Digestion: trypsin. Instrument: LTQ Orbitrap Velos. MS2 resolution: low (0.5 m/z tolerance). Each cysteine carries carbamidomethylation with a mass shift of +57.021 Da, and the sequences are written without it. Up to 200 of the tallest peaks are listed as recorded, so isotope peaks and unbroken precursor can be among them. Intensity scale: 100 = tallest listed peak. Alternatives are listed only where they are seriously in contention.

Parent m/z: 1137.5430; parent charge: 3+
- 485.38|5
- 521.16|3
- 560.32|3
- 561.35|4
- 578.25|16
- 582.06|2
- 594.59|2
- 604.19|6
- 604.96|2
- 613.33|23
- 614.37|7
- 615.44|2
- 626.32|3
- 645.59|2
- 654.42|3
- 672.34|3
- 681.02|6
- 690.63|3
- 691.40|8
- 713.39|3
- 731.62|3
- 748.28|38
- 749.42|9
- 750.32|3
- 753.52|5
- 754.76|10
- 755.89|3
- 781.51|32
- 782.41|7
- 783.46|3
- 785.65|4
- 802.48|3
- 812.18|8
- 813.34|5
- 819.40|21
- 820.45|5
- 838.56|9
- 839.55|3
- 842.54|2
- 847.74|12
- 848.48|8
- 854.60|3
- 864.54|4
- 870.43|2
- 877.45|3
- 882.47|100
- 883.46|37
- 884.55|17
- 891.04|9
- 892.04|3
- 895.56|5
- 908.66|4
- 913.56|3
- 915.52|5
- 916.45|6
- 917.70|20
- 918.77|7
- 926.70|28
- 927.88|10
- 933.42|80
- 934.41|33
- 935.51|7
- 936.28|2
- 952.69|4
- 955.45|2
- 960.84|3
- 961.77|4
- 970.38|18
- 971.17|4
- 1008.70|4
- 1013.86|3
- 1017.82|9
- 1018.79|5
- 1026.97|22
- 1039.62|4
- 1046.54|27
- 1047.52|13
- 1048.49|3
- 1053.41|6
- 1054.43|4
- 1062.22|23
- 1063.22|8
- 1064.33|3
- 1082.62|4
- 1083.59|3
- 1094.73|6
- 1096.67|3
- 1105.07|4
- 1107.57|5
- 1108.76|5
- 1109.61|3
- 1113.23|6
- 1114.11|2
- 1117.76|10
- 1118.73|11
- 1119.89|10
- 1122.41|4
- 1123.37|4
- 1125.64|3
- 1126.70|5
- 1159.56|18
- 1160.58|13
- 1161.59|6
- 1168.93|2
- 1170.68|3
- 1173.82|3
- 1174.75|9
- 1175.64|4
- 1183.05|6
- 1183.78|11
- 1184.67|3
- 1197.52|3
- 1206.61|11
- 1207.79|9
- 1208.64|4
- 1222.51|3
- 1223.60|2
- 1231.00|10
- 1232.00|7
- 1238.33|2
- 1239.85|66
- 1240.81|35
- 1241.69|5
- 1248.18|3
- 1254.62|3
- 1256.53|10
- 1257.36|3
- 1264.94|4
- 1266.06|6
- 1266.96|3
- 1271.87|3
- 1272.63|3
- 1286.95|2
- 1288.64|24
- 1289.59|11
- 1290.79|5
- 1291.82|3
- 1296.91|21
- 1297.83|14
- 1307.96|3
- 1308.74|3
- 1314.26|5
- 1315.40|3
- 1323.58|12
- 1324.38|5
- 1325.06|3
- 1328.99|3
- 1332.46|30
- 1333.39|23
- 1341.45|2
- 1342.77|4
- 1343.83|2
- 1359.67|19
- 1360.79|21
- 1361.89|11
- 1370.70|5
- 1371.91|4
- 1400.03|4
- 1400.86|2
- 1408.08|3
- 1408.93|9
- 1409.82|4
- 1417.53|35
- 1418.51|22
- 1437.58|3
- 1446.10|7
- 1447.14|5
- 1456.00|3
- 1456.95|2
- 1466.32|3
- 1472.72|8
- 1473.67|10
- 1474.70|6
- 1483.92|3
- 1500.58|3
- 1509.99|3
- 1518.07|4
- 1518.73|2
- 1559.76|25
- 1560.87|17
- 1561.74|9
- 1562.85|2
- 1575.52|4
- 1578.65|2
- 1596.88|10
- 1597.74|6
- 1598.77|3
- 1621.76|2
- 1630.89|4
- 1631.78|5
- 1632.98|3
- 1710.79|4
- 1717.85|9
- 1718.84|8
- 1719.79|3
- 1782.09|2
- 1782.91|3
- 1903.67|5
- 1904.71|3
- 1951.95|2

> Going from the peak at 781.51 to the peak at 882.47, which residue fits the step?
Observed difference: 100.96. Matching residue: threonine (T). Residue mass: 101.05.

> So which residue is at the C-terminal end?
E (glutamate).

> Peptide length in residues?
It contains 35 residues.

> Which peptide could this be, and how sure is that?
RAAGEQPATPQVTAEDASASLAELLNAGLGGSDNE
Confidence: near certain

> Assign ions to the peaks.
y5: 521.16
y6: 578.25
b6: 613.33
b6+i: 614.37
y7: 691.40
y8: 748.28
y8+i: 749.42
b8: 781.51
b8+i: 782.41
b16^2: 812.18
y9: 819.40
y9+i: 820.45
b17-18^2: 838.56
b17^2: 847.74
b9: 882.47
b9+i: 883.46
b18^2: 891.04
b19-18^2: 917.70
b19^2: 926.70
y10: 933.42
y10+i: 934.41
b20^2: 970.38
b21^2: 1026.97
y11: 1046.54
y11+i: 1047.52
b22^2: 1062.22
b11: 1107.57
b23-18^2: 1117.76
y12: 1159.56
y12+i: 1160.58
b12: 1206.61
b12+i: 1207.79
b25^2: 1239.85
y13: 1288.64
y13+i: 1289.59
b26^2: 1296.91
b27^2: 1332.46
y14: 1359.67
b28^2 or b14-18: 1360.79
b29^2: 1417.53
y15: 1472.72
y16: 1559.76
y16+i: 1560.87
y17: 1630.89
y18: 1717.85
y18+i: 1718.84